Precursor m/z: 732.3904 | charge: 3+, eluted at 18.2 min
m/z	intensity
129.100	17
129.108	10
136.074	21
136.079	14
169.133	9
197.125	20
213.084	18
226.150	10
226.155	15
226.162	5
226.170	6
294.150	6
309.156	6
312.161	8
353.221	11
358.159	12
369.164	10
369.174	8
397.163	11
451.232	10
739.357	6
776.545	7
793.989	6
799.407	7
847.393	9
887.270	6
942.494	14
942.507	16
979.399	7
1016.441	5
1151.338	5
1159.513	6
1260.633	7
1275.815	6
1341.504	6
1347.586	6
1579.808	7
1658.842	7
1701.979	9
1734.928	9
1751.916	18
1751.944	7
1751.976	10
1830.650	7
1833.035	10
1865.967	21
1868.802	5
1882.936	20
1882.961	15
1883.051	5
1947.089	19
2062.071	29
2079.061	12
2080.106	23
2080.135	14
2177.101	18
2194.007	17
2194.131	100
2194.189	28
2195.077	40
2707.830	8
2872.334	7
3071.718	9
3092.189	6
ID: DPVPKPVIKIEKIEDMDDN
Confidence in the match: 90%
Competing matches: none
PTMs: none | Error: +13.8 ppm | Bond coverage: 8 of 18 | From protein: CD48 antigen (CD48, P09326) | Location: 129-147 | Species: Homo sapiens | Neutral mass: 2194.149 Da | Order not fixed by the main ion series: P4-K5, P6-E11, K12-E14, D17-N19
What each peak is: 2062.071 [y18-H2O] | 2080.106 [y18] | 1865.967 [y16-H2O] | 213.084 [b2] | 942.494 [y16 2+] | 1833.035 [b16] | 1701.979 [b15] | 312.161 [b3] | 979.399 [y8] | 1658.842 [y14] | 294.150 [b3-H2O] | 793.989 [b14 2+]

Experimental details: The material is from Homo sapiens. Recorded for this sample: run type: fraction series; strain: IHW09061; material: HLA-homozygous B lymphoblastoid cells; medium: RPMI with 15% fetal bovine serum and sodium pyruvate; extract: HLA-DQ-bound peptides (SPVL3 antibody affinity eluate); fraction: RP-HPLC fraction 21. No protease was used to prepare these peptides. Analysis was carried out on TripleTOF 5600.